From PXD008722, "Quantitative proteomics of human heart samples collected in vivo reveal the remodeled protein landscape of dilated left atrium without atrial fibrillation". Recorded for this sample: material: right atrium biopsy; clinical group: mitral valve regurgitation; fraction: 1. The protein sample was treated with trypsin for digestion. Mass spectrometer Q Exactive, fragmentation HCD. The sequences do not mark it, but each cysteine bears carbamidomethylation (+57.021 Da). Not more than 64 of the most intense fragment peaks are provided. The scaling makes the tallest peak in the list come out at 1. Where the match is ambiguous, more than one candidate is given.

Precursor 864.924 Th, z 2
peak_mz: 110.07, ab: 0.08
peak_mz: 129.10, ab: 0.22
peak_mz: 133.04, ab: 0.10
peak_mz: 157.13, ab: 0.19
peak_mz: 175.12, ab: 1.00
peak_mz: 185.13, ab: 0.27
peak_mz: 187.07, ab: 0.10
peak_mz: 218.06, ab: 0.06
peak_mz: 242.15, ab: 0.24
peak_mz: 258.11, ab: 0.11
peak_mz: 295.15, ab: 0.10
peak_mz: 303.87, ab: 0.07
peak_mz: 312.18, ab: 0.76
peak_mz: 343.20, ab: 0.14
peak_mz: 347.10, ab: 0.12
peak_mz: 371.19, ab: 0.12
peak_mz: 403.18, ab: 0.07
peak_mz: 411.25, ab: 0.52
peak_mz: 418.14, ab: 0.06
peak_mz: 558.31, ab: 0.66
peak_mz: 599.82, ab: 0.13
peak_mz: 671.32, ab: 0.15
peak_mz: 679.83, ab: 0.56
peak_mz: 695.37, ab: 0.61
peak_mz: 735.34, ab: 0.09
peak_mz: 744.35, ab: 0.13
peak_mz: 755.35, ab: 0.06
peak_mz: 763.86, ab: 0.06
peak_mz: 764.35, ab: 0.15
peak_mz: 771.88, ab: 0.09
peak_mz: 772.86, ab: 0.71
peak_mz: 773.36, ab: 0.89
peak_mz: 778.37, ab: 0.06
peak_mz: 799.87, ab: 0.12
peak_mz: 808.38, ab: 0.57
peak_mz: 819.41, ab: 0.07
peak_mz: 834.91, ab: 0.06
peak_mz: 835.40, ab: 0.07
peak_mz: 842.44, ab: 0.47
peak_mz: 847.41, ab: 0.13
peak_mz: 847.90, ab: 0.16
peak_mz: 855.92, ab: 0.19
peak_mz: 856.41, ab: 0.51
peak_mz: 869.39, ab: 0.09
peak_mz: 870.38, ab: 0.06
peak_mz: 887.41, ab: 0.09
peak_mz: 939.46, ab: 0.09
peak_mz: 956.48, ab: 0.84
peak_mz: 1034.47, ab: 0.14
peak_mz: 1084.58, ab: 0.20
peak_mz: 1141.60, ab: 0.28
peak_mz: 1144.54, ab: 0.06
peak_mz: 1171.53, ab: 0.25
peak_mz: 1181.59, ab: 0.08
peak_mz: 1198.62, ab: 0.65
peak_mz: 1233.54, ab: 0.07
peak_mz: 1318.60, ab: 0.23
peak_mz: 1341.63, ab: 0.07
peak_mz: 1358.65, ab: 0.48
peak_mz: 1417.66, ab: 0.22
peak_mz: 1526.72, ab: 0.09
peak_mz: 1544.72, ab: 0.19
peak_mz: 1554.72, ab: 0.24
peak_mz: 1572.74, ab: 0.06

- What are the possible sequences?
  LAGECGGKNFHFVHR - high

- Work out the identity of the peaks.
  175.12  y1
312.18  y2
411.25  y3
558.31  y4
695.37  y5
842.44  y6
956.48  y7
1084.58  y8
1141.60  y9
1198.62  y10
599.82  y10++
1358.65  y11
679.83  y11++
744.35  y12++
1544.72  y13
772.86  y13++
808.38  y14++
185.13  b2
242.15  b3
371.19  b4
773.36  b8
887.41  b9
1034.47  b10
1171.53  b11
1318.60  b12
1417.66  b13
1554.72  b14
295.15  y2-NH3
939.46  y7-NH3
1181.59  y10-NH3
1341.63  y11-NH3
671.32  y11-NH3++
735.34  y12-H2O++
1526.72  y13-H2O
763.86  y13-H2O++
764.35  y13-NH3++
799.87  y14-NH3++
755.35  b8-H2O
869.39  b9-H2O
870.38  b9-NH3
157.13  a2
343.20  a4
855.92  precursor-H2O++
856.41  precursor-NH3++
187.07  internal-GE
218.06  internal-CG
258.11  internal-AGE
347.10  internal-GEC
403.18  internal-CGGK
418.14  internal-AGEC
110.07  H immonium
133.04  C(cam) immonium

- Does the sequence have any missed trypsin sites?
  Missed cleavage count: 1; located after K8.